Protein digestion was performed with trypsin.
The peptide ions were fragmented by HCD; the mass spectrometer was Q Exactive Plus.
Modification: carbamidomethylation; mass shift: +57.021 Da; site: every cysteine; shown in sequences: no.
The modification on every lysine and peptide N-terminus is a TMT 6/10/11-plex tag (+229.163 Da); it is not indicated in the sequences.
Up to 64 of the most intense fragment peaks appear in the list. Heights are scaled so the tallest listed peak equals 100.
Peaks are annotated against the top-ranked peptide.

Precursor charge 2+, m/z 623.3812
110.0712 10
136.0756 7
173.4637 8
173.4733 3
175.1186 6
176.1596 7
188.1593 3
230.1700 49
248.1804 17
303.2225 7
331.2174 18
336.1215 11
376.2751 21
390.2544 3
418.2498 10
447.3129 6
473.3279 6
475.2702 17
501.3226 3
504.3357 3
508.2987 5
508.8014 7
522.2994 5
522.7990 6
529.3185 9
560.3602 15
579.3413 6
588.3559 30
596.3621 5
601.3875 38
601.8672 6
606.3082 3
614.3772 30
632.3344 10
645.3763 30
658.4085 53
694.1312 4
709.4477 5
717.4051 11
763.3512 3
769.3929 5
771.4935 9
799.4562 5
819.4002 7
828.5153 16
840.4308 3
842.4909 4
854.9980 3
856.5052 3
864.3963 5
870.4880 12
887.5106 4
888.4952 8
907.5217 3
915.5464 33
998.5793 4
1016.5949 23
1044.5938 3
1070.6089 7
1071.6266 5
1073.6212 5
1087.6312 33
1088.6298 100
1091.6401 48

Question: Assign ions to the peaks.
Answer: 230.1700 = intact tag | 303.2225 = a1 | 331.2174 = b1 | 376.2751 = y1 | 390.2544 = a2 | 418.2498 = b2 | 447.3129 = y2 | 475.2702 = b3 | 504.3357 = y3 | 560.3602 = a4 | 588.3559 = b4 | 601.3875 = y4 | 614.3772 = precursor-H2O(2+) | 645.3763 = b5 | 658.4085 = y5 | 771.4935 = y6 | 799.4562 = b7 | 828.5153 = y7 | 842.4909 = a8 | 870.4880 = b8 | 915.5464 = y8

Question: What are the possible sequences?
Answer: TSGLGPGAK
Assignment confidence: confident